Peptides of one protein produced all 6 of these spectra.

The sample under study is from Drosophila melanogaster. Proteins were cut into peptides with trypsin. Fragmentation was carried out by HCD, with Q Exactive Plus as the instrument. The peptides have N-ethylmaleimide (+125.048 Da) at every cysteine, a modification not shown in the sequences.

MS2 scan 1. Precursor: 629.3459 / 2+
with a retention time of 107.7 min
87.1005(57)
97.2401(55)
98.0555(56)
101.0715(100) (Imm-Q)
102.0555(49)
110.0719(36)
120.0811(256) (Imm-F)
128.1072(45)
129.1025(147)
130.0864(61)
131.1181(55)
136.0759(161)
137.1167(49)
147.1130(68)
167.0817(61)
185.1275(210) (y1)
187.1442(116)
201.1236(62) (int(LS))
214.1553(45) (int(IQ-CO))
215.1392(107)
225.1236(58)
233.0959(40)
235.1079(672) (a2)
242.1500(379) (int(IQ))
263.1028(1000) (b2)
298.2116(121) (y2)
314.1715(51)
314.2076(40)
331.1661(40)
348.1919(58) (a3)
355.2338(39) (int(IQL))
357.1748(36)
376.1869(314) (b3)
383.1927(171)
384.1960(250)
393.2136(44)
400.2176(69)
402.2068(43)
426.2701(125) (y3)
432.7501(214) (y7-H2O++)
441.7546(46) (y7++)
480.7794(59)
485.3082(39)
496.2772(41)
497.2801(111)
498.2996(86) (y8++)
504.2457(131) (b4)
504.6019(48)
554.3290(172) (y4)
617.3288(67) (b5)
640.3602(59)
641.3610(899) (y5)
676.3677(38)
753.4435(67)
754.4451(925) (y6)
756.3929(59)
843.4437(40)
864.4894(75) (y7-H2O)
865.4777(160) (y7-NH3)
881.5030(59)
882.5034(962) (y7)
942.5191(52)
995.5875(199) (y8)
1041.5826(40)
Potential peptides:
1) DFIQLSQQLR[Label:13C(6)15N(4)] (99%)

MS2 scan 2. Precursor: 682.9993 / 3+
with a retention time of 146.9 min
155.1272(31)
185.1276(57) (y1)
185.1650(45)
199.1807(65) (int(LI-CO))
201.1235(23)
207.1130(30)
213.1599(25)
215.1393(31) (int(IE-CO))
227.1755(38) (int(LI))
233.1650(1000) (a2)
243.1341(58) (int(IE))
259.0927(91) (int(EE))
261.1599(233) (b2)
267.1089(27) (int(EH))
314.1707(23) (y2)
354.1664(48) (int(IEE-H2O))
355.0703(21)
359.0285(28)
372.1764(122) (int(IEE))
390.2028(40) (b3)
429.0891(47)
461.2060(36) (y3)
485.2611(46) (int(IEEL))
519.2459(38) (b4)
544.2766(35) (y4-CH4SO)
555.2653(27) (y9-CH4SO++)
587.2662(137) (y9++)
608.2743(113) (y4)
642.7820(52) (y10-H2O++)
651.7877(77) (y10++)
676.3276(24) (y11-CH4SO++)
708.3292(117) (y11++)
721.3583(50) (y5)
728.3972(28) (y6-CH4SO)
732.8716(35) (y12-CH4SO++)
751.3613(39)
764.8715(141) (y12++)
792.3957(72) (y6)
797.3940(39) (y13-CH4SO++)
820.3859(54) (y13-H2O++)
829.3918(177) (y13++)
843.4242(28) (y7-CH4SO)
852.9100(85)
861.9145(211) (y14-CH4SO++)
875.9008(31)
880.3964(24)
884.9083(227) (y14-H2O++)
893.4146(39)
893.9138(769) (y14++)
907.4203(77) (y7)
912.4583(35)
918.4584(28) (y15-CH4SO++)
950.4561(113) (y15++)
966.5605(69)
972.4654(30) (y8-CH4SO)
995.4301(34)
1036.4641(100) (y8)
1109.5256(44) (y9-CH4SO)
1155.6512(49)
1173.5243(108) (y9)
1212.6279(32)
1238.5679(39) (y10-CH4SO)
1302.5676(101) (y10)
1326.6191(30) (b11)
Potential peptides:
1) FIEELIEHEDALFM[Oxidation]ER[Label:13C(6)15N(4)] (99%)

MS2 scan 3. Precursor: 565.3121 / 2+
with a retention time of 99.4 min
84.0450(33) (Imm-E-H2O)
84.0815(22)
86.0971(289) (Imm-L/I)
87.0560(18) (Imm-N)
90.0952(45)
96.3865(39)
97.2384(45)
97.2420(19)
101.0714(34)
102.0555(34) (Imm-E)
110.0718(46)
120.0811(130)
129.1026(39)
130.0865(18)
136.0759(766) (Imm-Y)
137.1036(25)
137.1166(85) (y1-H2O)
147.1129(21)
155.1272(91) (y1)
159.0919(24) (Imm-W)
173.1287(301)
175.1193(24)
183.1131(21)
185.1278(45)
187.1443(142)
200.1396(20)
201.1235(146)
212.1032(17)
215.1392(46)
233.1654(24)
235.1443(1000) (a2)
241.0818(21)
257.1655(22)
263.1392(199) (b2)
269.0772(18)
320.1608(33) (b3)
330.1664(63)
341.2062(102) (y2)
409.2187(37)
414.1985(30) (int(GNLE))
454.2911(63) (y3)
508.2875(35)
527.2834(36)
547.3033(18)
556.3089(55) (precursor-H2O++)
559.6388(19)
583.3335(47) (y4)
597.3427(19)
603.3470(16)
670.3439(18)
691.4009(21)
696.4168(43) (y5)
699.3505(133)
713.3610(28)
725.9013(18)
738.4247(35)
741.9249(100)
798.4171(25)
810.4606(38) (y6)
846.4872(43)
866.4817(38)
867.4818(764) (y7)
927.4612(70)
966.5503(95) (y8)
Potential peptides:
1) YVGNLELWK[Label:13C(6)15N(2)] (99%)

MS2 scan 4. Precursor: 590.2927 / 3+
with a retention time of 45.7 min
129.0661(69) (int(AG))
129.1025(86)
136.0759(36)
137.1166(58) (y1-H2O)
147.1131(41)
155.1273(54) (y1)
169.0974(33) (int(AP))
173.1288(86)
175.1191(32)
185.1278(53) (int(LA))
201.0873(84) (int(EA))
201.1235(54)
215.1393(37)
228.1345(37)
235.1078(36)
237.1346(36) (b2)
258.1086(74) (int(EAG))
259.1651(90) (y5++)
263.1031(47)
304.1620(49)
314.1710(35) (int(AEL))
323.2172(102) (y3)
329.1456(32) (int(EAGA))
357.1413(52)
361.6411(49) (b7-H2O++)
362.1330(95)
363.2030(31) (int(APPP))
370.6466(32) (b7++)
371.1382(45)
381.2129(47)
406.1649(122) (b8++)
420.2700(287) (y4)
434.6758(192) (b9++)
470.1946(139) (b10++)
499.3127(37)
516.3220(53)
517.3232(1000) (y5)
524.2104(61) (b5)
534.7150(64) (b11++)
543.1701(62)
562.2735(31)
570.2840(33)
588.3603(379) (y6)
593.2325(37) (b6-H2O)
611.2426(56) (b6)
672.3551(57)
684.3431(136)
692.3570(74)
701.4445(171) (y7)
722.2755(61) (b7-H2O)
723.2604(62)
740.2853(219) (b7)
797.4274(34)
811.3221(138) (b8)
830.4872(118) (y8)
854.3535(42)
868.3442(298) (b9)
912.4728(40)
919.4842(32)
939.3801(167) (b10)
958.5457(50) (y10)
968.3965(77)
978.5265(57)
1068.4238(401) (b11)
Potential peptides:
1) HVDGDSEAGAELAPPPAK[Label:13C(6)15N(2)] (99%)

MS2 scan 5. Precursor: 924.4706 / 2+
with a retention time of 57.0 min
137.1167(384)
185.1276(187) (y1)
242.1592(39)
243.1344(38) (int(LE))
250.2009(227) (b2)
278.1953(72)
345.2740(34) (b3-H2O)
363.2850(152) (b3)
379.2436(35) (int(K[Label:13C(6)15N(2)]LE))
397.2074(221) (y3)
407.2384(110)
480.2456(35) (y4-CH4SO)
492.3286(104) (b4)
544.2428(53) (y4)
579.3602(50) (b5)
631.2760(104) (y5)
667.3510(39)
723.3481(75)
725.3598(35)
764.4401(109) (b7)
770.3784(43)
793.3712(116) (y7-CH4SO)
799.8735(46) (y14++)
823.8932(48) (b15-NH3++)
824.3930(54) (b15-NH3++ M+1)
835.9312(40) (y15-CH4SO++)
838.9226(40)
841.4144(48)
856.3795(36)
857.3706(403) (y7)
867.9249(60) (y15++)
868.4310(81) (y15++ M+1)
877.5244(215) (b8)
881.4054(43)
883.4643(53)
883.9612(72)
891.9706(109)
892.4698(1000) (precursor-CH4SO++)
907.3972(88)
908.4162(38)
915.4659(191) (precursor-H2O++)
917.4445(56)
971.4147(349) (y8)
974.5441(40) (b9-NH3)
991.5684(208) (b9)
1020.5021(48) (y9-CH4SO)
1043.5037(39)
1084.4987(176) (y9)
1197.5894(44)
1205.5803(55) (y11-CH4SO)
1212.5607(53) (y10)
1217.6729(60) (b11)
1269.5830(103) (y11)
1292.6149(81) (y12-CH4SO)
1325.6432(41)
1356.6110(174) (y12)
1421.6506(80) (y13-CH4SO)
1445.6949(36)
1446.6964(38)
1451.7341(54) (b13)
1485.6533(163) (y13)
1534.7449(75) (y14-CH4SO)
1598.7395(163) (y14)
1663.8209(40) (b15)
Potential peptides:
1) LK[Label:13C(6)15N(2)]LESGQINPESM[Oxidation]PDR[Label:13C(6)15N(4)] (99%)

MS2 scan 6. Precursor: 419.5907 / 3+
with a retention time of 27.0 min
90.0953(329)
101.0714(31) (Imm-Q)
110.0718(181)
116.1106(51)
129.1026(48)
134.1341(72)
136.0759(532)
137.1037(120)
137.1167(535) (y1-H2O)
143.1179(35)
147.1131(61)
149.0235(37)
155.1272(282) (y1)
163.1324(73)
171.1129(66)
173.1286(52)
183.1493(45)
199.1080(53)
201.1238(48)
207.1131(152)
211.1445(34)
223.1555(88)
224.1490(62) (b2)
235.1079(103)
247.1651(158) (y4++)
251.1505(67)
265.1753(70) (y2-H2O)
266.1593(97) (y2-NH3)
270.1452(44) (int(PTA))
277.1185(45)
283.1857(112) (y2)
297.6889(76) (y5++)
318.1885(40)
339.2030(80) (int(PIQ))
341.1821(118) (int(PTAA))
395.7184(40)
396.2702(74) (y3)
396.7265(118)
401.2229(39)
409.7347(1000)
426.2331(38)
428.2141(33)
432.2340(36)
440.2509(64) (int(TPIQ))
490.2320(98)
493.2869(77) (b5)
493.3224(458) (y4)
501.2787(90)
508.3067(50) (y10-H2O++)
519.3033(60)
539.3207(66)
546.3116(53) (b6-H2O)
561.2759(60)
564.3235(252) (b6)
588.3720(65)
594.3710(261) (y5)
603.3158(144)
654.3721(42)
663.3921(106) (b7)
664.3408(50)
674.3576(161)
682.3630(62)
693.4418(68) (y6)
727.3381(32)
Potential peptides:
1) SK[Label:13C(6)15N(2)]PTAAVTPIQK[Label:13C(6)15N(2)] (99%)

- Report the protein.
  JIL-1 anchoring and stabilizing protein, isoform A (Jasper, Q9VAA9).

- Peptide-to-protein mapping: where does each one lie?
  HVDGDSEAGAELAPPPAK (155-172), SKPTAAVTPIQK (205-216), LKLESGQINPESMPDR (273-288), FIEELIEHEDALFMER (306-321), DFIQLSQQLR (322-331), YVGNLELWK (377-385).

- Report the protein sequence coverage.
  The peptides include 81 of the 475 residues of the protein (17%).